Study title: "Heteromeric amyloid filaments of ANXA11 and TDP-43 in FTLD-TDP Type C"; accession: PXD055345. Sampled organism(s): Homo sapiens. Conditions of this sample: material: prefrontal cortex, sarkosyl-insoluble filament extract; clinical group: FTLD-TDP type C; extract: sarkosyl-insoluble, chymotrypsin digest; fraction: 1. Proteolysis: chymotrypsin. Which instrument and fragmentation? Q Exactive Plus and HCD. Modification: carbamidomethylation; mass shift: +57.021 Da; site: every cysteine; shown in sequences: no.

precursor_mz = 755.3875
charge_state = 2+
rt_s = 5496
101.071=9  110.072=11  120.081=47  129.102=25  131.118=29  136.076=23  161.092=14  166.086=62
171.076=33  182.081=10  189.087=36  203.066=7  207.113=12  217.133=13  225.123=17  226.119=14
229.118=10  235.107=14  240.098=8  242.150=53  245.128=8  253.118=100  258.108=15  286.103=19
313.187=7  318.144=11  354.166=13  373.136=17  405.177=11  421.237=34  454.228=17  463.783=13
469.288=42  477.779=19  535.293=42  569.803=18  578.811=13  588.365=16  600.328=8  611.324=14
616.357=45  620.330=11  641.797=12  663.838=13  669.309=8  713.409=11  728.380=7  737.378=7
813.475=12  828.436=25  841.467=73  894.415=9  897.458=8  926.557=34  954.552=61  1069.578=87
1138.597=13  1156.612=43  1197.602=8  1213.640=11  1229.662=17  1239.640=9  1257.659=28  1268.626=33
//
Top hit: LQARFPQLDSTSF
Confidence in the match: firm
Theoretical neutral mass: 1508.7623 Da
Cleavages seen: 11 of 12
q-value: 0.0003
Protein match: Fatty acid synthase (FASN, P49327)
Protein positions: 1708-1720
Peaks accounted for: 166.086 (y1), 253.118 (y2), 354.166 (y3), 669.309 (y6), 894.415 (y8), 1268.626 (y11), 242.150 (b2), 313.187 (b3), 469.288 (b4), 616.357 (b5), 713.409 (b6), 841.467 (b7), 421.237 (b7++), 954.552 (b8), 477.779 (b8++), 1069.578 (b9), 535.293 (b9++), 1156.612 (b10), 578.811 (b10++), 1257.659 (b11), 235.107 (y2-H2O), 225.123 (b2-NH3), 1138.597 (b10-H2O), 569.803 (b10-H2O++), 1239.640 (b11-H2O), 620.330 (b11-H2O++), 663.838 (b12-H2O++), 588.365 (a5), 813.475 (a7), 926.557 (a8), 1229.662 (a11), 161.092 (int(ST-CO)), 171.076 (int(ST-H2O)), 189.087 (int(ST)), 203.066 (int(DS)), 217.133 (int(FP-CO)), 226.119 (int(PQ)), 229.118 (int(LD)), 245.128 (int(FP)), 454.228 (int(PQLD)), 101.071 (imm(Q)), 120.081 (imm(F))